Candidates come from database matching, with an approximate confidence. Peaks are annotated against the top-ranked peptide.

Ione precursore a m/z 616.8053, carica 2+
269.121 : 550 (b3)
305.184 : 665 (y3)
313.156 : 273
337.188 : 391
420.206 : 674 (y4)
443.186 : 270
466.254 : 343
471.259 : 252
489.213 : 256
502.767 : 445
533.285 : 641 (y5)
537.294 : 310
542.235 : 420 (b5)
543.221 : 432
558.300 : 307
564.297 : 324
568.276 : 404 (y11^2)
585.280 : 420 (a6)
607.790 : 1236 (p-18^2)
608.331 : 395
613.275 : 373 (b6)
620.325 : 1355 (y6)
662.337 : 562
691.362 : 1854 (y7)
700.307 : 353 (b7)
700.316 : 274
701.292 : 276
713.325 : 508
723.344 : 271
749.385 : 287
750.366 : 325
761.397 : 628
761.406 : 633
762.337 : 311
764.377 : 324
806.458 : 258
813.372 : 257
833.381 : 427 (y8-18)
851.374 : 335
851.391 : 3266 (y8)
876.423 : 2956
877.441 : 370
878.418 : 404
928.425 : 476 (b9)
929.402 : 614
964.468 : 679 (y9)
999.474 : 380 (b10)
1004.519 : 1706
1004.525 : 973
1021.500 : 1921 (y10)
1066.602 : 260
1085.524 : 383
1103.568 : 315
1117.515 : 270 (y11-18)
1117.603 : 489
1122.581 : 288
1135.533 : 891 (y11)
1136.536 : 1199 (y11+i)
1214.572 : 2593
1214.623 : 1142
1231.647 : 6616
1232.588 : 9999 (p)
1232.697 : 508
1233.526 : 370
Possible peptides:
* PNGLC(cam)ASIDASK [near certain]
Modified residues: carbamidomethylation on C5
Bond coverage: 10 of 11
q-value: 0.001
Termini: one end was not made by the enzyme

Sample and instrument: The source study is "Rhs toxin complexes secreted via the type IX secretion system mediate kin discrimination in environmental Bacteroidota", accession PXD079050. The sample is from Chryseobacterium nematophagum. The sample: material: culture supernatant (secreted proteins); time: overnight culture; extract: TCA precipitation. Cleaved with trypsin. Data were collected on timsTOF HT.